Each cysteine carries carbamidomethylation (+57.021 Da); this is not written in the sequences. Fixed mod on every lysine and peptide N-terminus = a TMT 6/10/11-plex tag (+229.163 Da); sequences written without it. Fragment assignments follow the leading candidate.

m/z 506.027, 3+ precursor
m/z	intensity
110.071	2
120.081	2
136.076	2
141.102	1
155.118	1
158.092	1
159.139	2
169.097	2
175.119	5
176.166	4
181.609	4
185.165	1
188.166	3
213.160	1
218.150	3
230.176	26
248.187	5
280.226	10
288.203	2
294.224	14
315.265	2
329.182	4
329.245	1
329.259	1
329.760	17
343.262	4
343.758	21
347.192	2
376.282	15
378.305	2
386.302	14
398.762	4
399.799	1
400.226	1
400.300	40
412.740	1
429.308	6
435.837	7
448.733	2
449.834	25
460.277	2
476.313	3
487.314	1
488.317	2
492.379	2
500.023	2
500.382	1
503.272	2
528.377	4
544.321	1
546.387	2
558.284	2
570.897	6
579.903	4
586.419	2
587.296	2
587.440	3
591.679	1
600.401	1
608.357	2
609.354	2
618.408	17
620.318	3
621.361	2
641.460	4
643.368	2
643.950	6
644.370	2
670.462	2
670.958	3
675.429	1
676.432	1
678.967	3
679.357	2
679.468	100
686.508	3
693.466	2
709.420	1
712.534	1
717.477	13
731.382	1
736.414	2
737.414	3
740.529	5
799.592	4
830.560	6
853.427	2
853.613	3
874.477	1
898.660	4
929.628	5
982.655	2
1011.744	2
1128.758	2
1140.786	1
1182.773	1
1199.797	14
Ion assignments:
- b3++, 400.30
- b4++, 449.83
- b2++, 343.76
- y3, 618.41
- y1, 376.28
- b1++, 294.22
- y4, 717.48
- y5, 830.56
- b6++, 570.90
- y6, 929.63
- b4, 898.66
- b3, 799.59
- b1, 587.44
- b2, 686.51
- b5, 1011.74
- p-H2O+++, 500.02
- b6, 1140.79
- y2-H2O, 487.31
- y3-H2O, 600.40
Best match: KVLVIEK
How sure: 99%
Modified residues: only the fixed ones | Matched intensity: 34% | Bonds covered: 6 of 6 | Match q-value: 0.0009 | Source protein: UDP-galactopyranose mutase (glf, P37747) | Taxon: Escherichia coli

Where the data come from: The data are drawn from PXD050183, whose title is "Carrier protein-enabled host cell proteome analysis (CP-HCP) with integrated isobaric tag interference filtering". The origin of the sample is Escherichia coli. Sample details: strain: DH5-alpha; material: cell lysate digest; medium: LB broth. Proteins were subjected to digestion with trypsin. The measurements used Orbitrap Fusion as the mass spectrometer and HCD for fragmentation.